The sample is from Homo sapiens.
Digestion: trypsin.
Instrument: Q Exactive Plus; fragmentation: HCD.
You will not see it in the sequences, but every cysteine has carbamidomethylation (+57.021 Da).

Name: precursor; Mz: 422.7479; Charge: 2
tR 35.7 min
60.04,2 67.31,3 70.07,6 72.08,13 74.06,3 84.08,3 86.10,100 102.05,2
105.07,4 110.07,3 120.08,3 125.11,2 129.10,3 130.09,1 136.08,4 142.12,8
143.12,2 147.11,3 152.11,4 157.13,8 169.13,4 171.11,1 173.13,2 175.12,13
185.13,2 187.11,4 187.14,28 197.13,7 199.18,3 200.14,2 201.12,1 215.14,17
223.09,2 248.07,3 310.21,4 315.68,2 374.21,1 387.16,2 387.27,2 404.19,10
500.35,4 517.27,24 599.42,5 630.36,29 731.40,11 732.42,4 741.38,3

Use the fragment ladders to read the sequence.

Charge 2+ and m/z 422.7479 put the neutral mass of the precursor at 843.481 Da.

Reading from the C-terminal end, the y series starts at water plus a proton (19.018):
y1 175.12: +156.10 = R
y3 404.19: +229.07 = perhaps D + N (order unknown)
y4 517.27: +113.08 = L/I
y5 630.36: +113.09 = L/I
y6 731.40: +101.04 = T
The gap from the last y ion to the whole peptide (MH+) is 113.09, which corresponds to L/I

So far the sequence reads LTLL<229.07>R, with masses in place of the unread parts. L = Leu or Ile.

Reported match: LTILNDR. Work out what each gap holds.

Gap 229.07 -> ND (229.070)
Total: 843.481 Da calculated, 843.481 Da from the precursor.

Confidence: very high, 99%
Assignments: 86.10 L/I immonium; 630.36 y5; 187.14 a2; 517.27 y4; 215.14 b2; 175.12 y1; 731.40 y6; 404.19 y3; 197.13 b2-H2O; 310.21 b3-H2O; 74.06 T immonium; 387.16 y3-NH3; 315.68 y5^2